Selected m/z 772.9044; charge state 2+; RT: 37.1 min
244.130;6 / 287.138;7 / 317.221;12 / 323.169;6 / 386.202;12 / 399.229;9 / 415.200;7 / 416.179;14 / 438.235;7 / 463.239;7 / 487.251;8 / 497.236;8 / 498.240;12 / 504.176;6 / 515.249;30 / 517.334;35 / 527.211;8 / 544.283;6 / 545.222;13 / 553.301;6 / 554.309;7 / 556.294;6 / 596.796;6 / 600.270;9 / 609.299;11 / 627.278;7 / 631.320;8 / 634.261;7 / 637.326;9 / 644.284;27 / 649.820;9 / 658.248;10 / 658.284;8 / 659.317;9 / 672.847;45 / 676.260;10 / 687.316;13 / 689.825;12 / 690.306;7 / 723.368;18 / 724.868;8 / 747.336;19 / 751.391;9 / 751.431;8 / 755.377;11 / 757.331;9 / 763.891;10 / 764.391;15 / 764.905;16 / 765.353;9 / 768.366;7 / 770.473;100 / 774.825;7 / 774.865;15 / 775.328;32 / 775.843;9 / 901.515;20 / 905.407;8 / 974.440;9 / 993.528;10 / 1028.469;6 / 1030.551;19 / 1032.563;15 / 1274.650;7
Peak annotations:
y3 +AVK	317.221
y5 +TV	517.334
y8 +PGV	770.473
y9 +M	901.515
y10 +E	1030.551
y13²⁺ +GGE	637.326
y14²⁺ +A	672.847
y15²⁺ +T	723.368
b5	386.202
b6 +E	515.249
b7 +E	644.284
b8 +M	775.328
b11 +PGV	1028.469
b6-H2O	497.236
b8-H2O	757.331
a6	487.251
a8	747.336
precursor-H2O²⁺	763.891
precursor-NH3²⁺	764.391
Candidate sequences:
1. VTAGGEEMPGVTVAVK, 0.99
Modifications: none
Molecular formula: C66H113N17O23S
Calculated mass: 1543.7916 Da
Precursor mass error: +1.7 ppm
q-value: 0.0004
Measured neutral mass: 1543.794 Da
Residues the ladder does not order: P9-V11, T12-V13, A14-K16

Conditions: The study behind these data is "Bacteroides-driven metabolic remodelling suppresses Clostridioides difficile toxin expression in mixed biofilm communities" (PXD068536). Taxon: Phocaeicola dorei CL02T00C15. Proteins were cut into peptides with trypsin. The instrument used was timsTOF Pro.